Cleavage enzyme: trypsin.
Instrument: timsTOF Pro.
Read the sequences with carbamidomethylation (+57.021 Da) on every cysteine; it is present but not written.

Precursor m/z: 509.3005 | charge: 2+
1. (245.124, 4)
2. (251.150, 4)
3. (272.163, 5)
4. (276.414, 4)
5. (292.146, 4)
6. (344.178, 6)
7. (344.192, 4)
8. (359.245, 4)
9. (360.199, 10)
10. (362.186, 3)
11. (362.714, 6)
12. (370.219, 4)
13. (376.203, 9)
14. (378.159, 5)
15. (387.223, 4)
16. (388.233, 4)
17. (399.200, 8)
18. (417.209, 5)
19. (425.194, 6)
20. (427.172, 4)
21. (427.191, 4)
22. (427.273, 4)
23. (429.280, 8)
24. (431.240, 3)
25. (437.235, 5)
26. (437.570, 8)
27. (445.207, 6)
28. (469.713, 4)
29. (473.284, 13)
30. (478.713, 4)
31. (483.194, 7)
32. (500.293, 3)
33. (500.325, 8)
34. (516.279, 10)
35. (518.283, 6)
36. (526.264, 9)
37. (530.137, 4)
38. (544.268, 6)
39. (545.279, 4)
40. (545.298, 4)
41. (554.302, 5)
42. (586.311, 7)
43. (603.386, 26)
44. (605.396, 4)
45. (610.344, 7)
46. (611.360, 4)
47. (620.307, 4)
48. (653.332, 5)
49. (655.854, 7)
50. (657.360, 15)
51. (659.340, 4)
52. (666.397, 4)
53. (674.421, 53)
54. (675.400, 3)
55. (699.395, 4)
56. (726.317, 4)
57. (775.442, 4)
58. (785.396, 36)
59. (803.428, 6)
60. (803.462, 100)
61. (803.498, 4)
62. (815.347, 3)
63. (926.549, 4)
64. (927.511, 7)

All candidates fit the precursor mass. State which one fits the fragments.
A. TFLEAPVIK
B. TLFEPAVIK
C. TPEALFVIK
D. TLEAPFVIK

Option D. Series b and y, matched ions: 1 for A, 2 for B, 1 for C and 5 for D.

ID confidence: probable, 95%
Assigned peaks: 603.386 -> y5; 674.421 -> y6; 803.462 -> y7; 344.178 -> b3; 659.340 -> b6; 500.293 -> precursor-H2O 2+; 344.192 -> internal PFV; 445.207 -> internal EAPF